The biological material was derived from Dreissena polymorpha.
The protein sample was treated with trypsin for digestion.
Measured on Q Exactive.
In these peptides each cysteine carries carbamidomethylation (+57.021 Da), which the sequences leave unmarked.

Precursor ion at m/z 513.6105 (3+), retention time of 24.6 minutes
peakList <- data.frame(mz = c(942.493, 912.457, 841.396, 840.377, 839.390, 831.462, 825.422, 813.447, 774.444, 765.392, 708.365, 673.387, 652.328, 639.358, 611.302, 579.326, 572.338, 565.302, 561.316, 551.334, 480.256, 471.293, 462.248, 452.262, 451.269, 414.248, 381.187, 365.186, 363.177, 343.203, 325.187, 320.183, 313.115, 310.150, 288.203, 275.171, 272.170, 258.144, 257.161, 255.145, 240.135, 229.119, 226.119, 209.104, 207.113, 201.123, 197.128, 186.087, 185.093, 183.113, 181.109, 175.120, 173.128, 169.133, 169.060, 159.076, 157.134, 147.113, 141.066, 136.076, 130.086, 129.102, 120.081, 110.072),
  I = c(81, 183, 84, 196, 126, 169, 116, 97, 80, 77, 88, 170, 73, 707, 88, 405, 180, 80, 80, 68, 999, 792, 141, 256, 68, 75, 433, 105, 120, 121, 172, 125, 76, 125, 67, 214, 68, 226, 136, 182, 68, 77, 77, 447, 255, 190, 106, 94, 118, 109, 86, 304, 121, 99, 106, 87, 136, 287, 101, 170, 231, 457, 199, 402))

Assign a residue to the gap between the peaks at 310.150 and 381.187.
Gap 71.037: alanine (A), residue mass 71.037.

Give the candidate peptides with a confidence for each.
HATAVVEGTTTPVQK [0.99]

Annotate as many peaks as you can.
110.072 [imm(H)], 129.102 [y1-18], 130.086 [y1-17], 141.066 [int GT-18], 147.113 [y1], 159.076 [int GT], 169.133 [int PV-28], 181.109 [a2], 197.128 [int PV], 201.123 [int VE-28], 209.104 [b2], 229.119 [int VE], 257.161 [y2-18], 258.144 [y2-17], 275.171 [y2], 310.150 [b3], 325.187 [int PVQ], 363.177 [b4-18], 381.187 [b4], 452.262 [a5], 462.248 [b5-18], 471.293 [y4], 480.256 [b5], 551.334 [a6], 561.316 [b6-18], 572.338 [y5], 579.326 [b6], 673.387 [y6], 708.365 [b7], 765.392 [b8], 774.444 [y7], 813.447 [y8-18], 831.462 [y8], 942.493 [y9-18]

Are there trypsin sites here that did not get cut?
No, none.

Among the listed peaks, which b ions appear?
b2, b3, b4, b5, b6, b7 and b8.